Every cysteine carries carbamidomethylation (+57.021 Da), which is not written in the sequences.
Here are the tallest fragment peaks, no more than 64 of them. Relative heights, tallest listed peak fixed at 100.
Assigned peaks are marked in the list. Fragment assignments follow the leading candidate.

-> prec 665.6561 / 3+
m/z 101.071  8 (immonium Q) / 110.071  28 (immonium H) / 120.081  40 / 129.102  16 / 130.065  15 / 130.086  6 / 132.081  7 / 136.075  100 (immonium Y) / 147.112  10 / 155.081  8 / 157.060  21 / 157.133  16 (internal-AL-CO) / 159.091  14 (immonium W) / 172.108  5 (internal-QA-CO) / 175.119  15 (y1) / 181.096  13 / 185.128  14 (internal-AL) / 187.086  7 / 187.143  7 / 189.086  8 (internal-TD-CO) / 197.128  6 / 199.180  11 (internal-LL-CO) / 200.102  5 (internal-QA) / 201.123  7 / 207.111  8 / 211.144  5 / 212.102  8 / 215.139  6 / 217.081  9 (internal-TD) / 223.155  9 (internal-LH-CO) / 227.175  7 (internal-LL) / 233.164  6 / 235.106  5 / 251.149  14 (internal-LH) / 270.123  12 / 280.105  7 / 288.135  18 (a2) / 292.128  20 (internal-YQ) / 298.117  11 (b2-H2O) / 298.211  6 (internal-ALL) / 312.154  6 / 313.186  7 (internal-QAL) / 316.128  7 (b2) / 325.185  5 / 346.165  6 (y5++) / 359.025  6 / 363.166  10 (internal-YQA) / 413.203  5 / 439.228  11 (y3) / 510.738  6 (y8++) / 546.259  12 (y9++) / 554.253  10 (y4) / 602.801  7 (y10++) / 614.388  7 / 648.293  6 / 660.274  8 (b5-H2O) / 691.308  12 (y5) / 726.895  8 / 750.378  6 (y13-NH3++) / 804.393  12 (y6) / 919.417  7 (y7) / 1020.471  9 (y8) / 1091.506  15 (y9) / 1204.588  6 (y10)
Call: EWYQALLATDLHDTYR (0.99)
Calculated monoisotopic mass: 1993.9534 Da; Share of listed intensity explained: 64%; Bond coverage: 10 of 15; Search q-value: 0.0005; Measured neutral mass: 1993.946 Da; Order not fixed by the main ion series: E1-W2, Y3-L6, T14-Y15

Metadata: Protease used: trypsin. MS instrument: Q Exactive | fragmentation: HCD.